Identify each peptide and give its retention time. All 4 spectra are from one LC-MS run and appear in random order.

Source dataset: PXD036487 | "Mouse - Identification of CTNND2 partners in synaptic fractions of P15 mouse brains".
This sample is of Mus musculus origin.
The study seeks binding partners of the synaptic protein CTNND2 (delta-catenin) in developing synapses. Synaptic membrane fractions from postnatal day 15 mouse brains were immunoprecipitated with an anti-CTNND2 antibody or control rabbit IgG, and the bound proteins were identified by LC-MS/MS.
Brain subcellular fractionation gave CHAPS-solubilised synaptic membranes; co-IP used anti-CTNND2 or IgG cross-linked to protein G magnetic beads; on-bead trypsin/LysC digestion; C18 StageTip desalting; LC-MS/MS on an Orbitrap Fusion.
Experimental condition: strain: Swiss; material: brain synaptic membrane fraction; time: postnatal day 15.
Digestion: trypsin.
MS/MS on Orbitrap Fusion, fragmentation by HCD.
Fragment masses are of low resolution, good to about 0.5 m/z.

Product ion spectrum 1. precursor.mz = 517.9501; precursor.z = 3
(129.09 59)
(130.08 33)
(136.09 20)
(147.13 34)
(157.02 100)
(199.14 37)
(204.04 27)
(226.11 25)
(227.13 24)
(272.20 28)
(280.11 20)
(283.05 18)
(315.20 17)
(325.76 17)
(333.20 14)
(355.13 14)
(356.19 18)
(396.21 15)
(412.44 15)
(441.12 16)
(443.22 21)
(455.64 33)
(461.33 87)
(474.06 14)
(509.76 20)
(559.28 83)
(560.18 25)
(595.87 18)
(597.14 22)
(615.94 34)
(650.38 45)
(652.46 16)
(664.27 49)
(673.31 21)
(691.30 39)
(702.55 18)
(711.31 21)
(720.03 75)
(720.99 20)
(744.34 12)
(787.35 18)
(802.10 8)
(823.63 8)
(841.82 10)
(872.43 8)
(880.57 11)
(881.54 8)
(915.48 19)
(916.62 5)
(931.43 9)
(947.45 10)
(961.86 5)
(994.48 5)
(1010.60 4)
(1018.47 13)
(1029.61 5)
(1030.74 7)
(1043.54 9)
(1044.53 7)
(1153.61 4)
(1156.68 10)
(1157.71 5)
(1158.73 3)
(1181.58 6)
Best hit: IGPQLKELNPEEGK
Confidence in the match: confident, 99%
Marked peaks: y(1)-H2O 129.09; y(1) 147.13; y(2) 204.04; y(5)^2 280.11; y(3)-H2O 315.20; y(3) 333.20; b(4) 396.21; y(12)^3 461.33; y(5) 559.28; y(5) iso1 560.18; y(6) 673.31; y(12)^2 691.30; y(13)^2 720.03; y(8) 915.48; y(8) iso1 916.62; y(9) 1043.54; y(9) iso1 1044.53; y(10) 1156.68; y(10) iso1 1157.71
Recorded at 38.3 min

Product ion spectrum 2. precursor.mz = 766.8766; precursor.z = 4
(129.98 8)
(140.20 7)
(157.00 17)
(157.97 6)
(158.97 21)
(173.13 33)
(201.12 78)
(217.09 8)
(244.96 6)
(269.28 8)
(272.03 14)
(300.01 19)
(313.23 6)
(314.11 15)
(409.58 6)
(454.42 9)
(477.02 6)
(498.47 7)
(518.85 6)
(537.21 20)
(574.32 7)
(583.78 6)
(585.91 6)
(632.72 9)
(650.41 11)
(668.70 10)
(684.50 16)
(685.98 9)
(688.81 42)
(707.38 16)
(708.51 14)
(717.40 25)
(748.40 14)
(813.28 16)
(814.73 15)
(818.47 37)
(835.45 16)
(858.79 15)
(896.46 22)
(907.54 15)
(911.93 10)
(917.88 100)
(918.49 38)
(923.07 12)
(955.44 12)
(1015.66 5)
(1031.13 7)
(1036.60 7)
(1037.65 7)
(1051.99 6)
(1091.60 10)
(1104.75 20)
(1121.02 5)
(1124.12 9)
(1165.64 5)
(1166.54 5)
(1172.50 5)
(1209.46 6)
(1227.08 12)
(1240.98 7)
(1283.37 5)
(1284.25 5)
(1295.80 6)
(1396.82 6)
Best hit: SLLPSDPM[Oxidation]PSKNISLSSEEEAEGLAGHPR
Confidence in the match: confident, 99%
Marked peaks: y(1)-H2O 157.00; a(2) 173.13; b(2) 201.12; y(5)^2 269.28; y(2) 272.03; b(3) 314.11; y(9)^2 454.42; y(10)^2 518.85; y(5) 537.21; y(18)^3 632.72; y(6) 650.41; y(7) 707.38; y(23)^3 or y(8)-H2O 818.47; y(9) 907.54; y(26)^3 917.88; y(27)^3 955.44; y(10) 1036.60; y(21)^2 1104.75; y(11) 1165.64; y(23)^2 1227.08; y(24)^2 1284.25; b(13) 1396.82
Recorded at 64.6 min

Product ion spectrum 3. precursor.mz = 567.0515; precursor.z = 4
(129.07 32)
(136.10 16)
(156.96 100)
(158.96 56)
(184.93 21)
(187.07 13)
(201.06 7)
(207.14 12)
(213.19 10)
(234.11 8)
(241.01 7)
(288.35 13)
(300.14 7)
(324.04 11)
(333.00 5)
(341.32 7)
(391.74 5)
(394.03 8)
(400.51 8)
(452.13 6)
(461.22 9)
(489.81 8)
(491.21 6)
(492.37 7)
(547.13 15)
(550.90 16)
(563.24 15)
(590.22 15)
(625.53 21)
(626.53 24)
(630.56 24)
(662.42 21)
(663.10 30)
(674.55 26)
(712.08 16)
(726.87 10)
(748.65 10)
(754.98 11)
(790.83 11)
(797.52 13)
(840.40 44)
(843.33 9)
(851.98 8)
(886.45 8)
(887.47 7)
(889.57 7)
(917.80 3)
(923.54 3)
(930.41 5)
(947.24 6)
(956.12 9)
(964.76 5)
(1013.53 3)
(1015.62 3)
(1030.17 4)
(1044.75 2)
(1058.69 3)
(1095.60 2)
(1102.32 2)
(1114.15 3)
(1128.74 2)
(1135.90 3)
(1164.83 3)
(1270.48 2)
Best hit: STGELVVQWHLKPVEQEAKS
Confidence in the match: fairly confident, 90%
Marked peaks: immonium W 158.96; y(2) 234.11; y(12)^2 or y(19)^3 726.87; y(13)^2 790.83; b(8)-NH3 797.52; y(14)^2 840.40; y(15)^2 889.57; y(9) 1015.62; y(18)-H2O^2 1030.17; y(10) 1128.74
Recorded at 50.8 min

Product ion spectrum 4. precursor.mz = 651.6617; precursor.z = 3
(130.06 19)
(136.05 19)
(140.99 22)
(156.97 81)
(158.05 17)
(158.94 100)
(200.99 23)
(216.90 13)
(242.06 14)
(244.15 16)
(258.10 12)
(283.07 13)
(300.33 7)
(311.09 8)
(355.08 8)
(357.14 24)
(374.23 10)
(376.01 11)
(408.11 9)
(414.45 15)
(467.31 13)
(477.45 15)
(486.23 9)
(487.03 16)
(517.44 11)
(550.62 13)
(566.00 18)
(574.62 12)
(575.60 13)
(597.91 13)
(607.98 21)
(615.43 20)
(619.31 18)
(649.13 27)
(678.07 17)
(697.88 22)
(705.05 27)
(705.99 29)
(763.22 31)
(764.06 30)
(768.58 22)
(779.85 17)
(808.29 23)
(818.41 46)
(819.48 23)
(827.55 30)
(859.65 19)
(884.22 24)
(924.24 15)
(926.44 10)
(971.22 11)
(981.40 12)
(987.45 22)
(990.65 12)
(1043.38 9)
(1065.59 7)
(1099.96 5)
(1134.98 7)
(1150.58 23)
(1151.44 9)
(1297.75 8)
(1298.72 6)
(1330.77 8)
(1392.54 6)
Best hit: ADIQDIFYQEDQIRAK
Confidence in the match: confident, 99%
Marked peaks: y(1)-NH3 130.06; immonium Y 136.05; a(2) 158.94; y(4)^2 244.15; b(3) 300.33; y(3) 374.23; y(5) 615.43; y(11)^2 705.99; y(12)^2 763.22; y(13)-H2O^2 818.41; y(13)^2 827.55; y(7) or b(14)-H2O^2 859.65; y(14)^2 884.22; y(8) 987.45; y(9) 1150.58; y(9) iso1 1151.44; y(10) 1297.75; y(10) iso1 1298.72
Recorded at 66.0 min